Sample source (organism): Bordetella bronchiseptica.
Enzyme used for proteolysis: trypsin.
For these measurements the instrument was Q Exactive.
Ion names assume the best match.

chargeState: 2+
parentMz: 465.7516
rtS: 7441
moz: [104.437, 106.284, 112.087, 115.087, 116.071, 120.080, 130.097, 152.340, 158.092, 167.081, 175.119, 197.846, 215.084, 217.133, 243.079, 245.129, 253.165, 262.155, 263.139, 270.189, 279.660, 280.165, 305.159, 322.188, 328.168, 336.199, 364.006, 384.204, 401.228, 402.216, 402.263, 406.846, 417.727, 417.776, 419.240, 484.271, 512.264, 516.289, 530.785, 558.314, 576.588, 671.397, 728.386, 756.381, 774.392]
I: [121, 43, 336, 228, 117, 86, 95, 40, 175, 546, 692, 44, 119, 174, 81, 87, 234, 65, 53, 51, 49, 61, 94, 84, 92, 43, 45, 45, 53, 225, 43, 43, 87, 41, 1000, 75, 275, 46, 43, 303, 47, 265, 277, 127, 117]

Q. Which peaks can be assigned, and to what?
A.
- 419.240: y3
- 175.119: y1
- 112.087: imm(R-NH3)
- 558.314: y4-NH3
- 728.386: a6
- 512.264: b4
- 671.397: y5-NH3
- 402.216: y3-NH3
- 158.092: y1-NH3
- 217.133: internal PF-CO
- 756.381: b6
- 215.084: a2
- 305.159: b5^2+
- 328.168: a3
- 245.129: internal PF
- 120.080: imm(F)
- 322.188: y2
- 243.079: b2
- 484.271: a4
- 401.228: y3-H2O
- 279.660: y4-NH3^2+
- 336.199: y5-NH3^2+

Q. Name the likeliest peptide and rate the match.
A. (pyro)-QMIRPFR - 0.95

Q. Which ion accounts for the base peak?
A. The peak at m/z 419.240 belongs to y3, i.e. the last 3 residues (PFR), charge 1+.

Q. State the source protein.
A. oxoglutarate dehydrogenase (succinyl-transferring) (sucA, A0ABR4RIU2), residues 778 to 784.

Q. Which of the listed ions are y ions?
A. y1, y2 and y3.

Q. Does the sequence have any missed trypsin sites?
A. No missed sites.